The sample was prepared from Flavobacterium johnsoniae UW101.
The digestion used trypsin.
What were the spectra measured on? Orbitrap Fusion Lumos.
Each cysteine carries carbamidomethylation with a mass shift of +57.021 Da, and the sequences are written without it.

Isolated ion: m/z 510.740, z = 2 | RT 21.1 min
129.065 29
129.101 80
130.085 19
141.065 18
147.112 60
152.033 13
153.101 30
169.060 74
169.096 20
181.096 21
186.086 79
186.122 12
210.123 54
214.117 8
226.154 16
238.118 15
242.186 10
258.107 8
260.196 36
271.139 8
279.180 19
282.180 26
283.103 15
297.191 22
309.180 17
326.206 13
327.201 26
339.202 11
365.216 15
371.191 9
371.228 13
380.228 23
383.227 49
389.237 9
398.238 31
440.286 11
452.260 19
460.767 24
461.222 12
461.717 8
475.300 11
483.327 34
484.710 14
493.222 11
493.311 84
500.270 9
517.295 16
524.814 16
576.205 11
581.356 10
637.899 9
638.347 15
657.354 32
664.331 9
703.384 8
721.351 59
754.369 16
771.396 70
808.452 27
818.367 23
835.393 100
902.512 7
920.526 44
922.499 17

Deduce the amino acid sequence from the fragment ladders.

The neutral mass calculated from the precursor m/z 510.740 and charge 2+ is 1019.465 Da.

y ladder, starting at 19.018 for water plus a proton, read from the C-terminus:
y1 147.112: +128.094 = K
y2 260.196: +113.084 = L/I
y3 389.237: +129.041 = E
y4 517.295: +128.058 = Q
y5 664.331: +147.036 = M(+15.99)
y6 721.351: +57.020 = G
y7 835.393: +114.042 = N
From: last y ion; to: whole peptide (MH+); difference: 185.08 = a gap consistent with A + N, or G + Q

What the steps support is [185.08 Da]NGM(ox)QELK; they leave the rest open. Any L could be I.

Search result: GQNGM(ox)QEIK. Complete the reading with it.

GQ accounts for the 185.08 gap (calc. 185.080).
The whole peptide comes to 1019.471 Da, against 1019.465 measured.

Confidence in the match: 99%
Peak identities: y1 at 147.112; y2 at 260.196; y3 at 389.237; y4 at 517.295; y5 at 664.331; y6 at 721.351; y7 at 835.393; b2 at 186.086; y1-H2O at 129.101; y1-NH3 at 130.085; y2-H2O at 242.186; y3-H2O at 371.228; y4-NH3 at 500.270; y6-CH4SO at 657.354; y7-CH4SO at 771.396; y7-NH3 at 818.367; b2-NH3 at 169.060; b3-NH3 at 283.103; int(QEI) at 371.191